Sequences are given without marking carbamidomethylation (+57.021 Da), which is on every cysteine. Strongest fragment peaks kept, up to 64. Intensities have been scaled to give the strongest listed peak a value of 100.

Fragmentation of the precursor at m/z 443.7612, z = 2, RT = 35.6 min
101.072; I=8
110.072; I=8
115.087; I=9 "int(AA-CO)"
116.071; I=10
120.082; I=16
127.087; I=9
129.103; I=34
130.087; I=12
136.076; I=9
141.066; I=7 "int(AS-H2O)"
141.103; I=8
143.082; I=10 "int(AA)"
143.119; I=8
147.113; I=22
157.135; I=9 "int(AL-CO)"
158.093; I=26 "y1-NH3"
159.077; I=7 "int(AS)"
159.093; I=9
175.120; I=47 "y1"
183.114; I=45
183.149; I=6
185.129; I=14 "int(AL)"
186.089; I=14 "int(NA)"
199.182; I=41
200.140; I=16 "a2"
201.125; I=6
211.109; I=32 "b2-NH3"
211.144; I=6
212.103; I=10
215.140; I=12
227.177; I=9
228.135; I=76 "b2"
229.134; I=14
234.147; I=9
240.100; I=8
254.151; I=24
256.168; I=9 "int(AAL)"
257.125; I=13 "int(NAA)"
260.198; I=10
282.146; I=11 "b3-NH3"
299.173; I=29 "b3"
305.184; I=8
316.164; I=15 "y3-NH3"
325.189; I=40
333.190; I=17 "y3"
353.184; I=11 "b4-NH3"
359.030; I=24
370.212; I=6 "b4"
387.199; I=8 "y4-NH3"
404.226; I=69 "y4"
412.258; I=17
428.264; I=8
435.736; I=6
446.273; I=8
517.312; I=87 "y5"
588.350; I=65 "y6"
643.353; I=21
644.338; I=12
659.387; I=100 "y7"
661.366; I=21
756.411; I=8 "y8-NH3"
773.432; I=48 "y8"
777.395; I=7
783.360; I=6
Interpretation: LNAALASAR (prob. 99%)
PTMs: none
Error: +5.2 ppm
Intensity explained: 59%
Backbone bonds with an ion: 7 of 8
From protein: S-adenosylmethionine synthase (SAM2, A0A1D8PF68)
Organism: Candida albicans
Observed mass: 885.508 Da
Order not fixed by the main ion series: S7-A8

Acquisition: The sample comes from Candida albicans. Sample details: material: isolated mitochondria; extract: FASP trypsin digest. Digest: trypsin. Instrument used: LTQ Orbitrap Elite. Fragmentation used: HCD.